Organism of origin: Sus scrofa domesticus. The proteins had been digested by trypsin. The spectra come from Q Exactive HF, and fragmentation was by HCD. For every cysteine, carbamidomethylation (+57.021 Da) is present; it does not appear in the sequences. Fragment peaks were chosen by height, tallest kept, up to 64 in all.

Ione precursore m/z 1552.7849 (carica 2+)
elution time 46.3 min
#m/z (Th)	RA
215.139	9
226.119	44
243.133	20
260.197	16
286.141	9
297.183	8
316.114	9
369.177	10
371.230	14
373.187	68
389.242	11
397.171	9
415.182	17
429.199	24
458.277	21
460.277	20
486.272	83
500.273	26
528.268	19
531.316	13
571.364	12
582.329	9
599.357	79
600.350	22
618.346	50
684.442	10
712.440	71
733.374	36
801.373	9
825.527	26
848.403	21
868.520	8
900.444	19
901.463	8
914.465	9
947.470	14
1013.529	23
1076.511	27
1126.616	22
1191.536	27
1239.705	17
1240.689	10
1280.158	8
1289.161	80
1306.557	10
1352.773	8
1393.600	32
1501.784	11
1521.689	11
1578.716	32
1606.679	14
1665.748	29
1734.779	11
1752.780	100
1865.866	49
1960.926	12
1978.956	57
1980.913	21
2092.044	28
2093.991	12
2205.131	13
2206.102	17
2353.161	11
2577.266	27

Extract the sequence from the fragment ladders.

Precursor m/z 1552.7849 at 2+ works out to 3103.555 Da neutral mass.

Stepping through the y ions from the C-terminus, beginning from water plus a proton (19.018):
y2 260.197: +241.179 = maybe K + L/I; order not shown
y3 389.242: +129.045 = E
y4 460.277: +71.035 = A
y5 531.316: +71.039 = A
y6 618.346: +87.030 = S
y7 733.374: +115.028 = D
y8 848.403: +115.029 = D
y9 947.470: +99.067 = V
y10 1076.511: +129.041 = E
y11 1191.536: +115.025 = D
y12 1306.557: +115.021 = D
y13 1393.600: +87.043 = S
y14 1521.689: +128.089 = K
y15 1578.716: +57.027 = G
y16 1665.748: +87.032 = S
y17 1752.780: +87.032 = S
y18 1865.866: +113.086 = L/I
y19 1978.956: +113.090 = L/I
y20 2092.044: +113.088 = L/I
y21 2205.131: +113.087 = L/I
Gap between the last y ion and the whole peptide (MH+): 899.43 = residues not identified by this step

From a start of one proton (1.007), the b ions read from the N-terminal end:
b2 243.133: +242.126 = maybe E + L/I, or K + N; order not shown
b ion 429.199: +186.066 = maybe W, or A + D, or E + G; order not shown
b ion 528.268: +99.069 = V
b ion 900.444: +372.176 = possibly W + W
b ion 1013.529: +113.085 = L/I
b ion 1126.616: +113.087 = L/I
b ion 1239.705: +113.089 = L/I
b ion 1352.773: +113.068 = L/I

These singly charged ions give only part of the sequence: <242.126><186.066>V<372.176>LLLLSSGKSDDEVDDSAAE<241.179>. Read L as L or I.

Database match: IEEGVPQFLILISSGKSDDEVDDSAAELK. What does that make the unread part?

Gap 242.126 -> IE (242.127)
Gap 186.066 -> EG (186.064)
Gap 372.176 -> PQF (372.180)
Gap 241.179 -> LK (241.179)
Calculated mass 3103.545 Da; observed 3103.555 Da.

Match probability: 99%
Labelled peaks: 260.197 [y2] | 389.242 [y3] | 460.277 [y4] | 531.316 [y5] | 618.346 [y6] | 733.374 [y7] | 848.403 [y8] | 947.470 [y9] | 1076.511 [y10] | 1191.536 [y11] | 1306.557 [y12] | 1393.600 [y13] | 1521.689 [y14] | 1578.716 [y15] | 1665.748 [y16] | 1752.780 [y17] | 1865.866 [y18] | 1978.956 [y19] | 2092.044 [y20] | 2205.131 [y21] | 2577.266 [y24] | 1289.161 [y24++] | 243.133 [b2] | 429.199 [b4] | 528.268 [b5] | 900.444 [b8] | 1013.529 [b9] | 1126.616 [b10] | 1239.705 [b11] | 1352.773 [b12] | 371.230 [y3-H2O] | 1734.779 [y17-H2O] | 1960.926 [y19-H2O] | 1280.158 [y24-H2O++] | 215.139 [a2] | 500.273 [a5] | 226.119 [int. PQ] | 286.141 [int. EGV] | 316.114 [int. EEG] | 373.187 [int. PQF] | 415.182 [int. EEGV] | 486.272 [int. PQFL] | 599.357 [int. PQFLI] | 712.440 [int. PQFLIL]